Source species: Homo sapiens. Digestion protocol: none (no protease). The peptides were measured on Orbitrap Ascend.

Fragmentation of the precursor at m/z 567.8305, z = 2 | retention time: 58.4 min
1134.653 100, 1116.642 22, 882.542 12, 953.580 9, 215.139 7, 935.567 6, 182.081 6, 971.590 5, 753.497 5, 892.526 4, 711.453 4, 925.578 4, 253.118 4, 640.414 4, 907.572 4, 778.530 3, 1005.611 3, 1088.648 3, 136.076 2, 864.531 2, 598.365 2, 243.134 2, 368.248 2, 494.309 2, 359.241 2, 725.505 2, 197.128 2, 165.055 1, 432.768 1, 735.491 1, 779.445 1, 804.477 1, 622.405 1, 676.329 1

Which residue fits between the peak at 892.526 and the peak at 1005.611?
Gap: 113.085 | Match: leucine or isoleucine (L/I) | Residue mass: 113.084

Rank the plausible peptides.
ELIRKIEAY (confidence 0.99)

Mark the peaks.
136.076 Imm-Y
182.081 y(1)
215.139 a(2)
243.134 b(2)
253.118 y(2)
368.248 b(6)-H2O²⁺
432.768 b(7)-H2O²⁺
494.309 b(4)-H2O
622.405 b(5)-H2O
640.414 b(5)
725.505 a(6)
735.491 b(6)-H2O
753.497 b(6)
779.445 y(6)
864.531 b(7)-H2O
882.542 b(7)
892.526 y(7)
925.578 a(8)
935.567 b(8)-H2O
953.580 b(8)
1005.611 y(8)
1134.653 p

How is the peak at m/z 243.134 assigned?
m/z 243.134 is b(2): the first 2 residues (EL), charge 1+.

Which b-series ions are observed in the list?
b2, b5, b6, b7 and b8.

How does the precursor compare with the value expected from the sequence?
The m/z should be 567.8295 in theory, so the error is +1.8 ppm.